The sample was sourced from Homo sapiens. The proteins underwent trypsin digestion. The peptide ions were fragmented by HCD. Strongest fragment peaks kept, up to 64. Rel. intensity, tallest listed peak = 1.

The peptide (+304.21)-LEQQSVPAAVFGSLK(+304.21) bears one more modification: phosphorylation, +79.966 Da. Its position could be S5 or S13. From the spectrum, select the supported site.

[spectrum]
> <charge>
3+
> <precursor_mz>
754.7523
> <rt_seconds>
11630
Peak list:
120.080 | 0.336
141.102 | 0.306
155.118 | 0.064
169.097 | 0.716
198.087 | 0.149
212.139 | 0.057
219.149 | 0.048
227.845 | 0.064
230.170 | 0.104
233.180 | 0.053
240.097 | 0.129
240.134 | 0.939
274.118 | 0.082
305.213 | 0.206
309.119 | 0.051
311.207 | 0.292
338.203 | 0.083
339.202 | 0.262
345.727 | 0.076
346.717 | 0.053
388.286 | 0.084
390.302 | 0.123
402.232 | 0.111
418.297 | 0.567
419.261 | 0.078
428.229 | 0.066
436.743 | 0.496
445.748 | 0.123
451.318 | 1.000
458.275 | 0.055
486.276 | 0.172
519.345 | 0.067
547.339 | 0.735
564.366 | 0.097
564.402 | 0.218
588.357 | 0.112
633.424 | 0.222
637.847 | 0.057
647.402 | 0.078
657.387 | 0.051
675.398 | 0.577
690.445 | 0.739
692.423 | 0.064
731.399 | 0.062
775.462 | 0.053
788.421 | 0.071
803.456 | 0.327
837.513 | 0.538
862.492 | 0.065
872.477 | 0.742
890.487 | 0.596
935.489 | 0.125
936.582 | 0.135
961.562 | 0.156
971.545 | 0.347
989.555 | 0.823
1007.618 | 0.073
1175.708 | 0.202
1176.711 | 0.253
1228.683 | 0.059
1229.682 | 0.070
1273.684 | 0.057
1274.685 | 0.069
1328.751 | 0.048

So it is S13: (+304.21)-LEQQSVPAAVFGS(+79.97)LK(+304.21). Putting the modification on S13 matches b5 at 890.487, y5 at 935.489 and b6 at 989.555; putting it on S5 does not.

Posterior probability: 99%
Matched peaks:
mz,ion
451.318,y1 +K(+304.21)
564.402,y2 +L
731.399,y3 +S(+79.97)
788.421,y4 +G
935.489,y5 +F
1273.684,y9
418.297,b1 +(+304.21)-L
547.339,b2 +E
675.398,b3 +Q
803.456,b4 +Q
890.487,b5 +S
989.555,b6 +V
1228.683,b9 +PAA
633.424,y3-H3PO4
690.445,y4-H3PO4
345.727,y4-H3PO4 2+
837.513,y5-H3PO4
419.261,y5-H3PO4 2+
936.582,y6-H3PO4
1007.618,y7-H3PO4
1175.708,y9-H3PO4
588.357,y9-H3PO4 2+
657.387,b3-H2O
872.477,b5-H2O
971.545,b6-H2O
390.302,a1
519.345,a2
647.402,a3
775.462,a4
862.492,a5
961.562,a6
141.102,PA-CO internal
169.097,PA internal
240.134,PAA internal
339.202,VPAA internal
120.080,immonium F
305.213,intact tag
1176.711,y9-H3PO4 iso1
1229.682,b9 iso1
1274.685,y9 iso1